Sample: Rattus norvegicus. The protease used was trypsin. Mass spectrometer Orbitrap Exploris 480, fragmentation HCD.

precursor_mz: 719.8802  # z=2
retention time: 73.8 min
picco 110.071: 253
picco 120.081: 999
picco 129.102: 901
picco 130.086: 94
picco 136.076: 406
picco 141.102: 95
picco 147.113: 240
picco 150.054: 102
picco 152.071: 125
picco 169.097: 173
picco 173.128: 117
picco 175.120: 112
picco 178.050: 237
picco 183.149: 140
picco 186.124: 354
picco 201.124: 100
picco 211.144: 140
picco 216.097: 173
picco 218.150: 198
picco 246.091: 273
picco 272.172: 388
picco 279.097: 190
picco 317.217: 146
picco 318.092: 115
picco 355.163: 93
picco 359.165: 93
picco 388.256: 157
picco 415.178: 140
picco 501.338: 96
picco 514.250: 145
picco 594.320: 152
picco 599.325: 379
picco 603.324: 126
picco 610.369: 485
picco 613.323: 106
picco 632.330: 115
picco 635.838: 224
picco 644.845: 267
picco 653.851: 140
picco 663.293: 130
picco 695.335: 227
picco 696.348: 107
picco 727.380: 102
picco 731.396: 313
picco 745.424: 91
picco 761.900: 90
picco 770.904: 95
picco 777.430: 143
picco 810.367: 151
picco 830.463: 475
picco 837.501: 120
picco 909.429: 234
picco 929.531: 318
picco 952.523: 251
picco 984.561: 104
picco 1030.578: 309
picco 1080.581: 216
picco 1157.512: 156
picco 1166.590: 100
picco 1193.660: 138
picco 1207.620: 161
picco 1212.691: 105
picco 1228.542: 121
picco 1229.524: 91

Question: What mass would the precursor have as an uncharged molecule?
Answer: The expression (m/z − 1.00728) × 2 evaluates to 1437.746 Da.

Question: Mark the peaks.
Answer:
175.120  y1
272.172  y2
610.369  y5
837.501  y7
952.523  y8
1080.581  y9
1193.660  y10
246.091  b2

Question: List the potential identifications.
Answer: MNLQDNLPLQPR
Certainty: 99%
Other candidates: none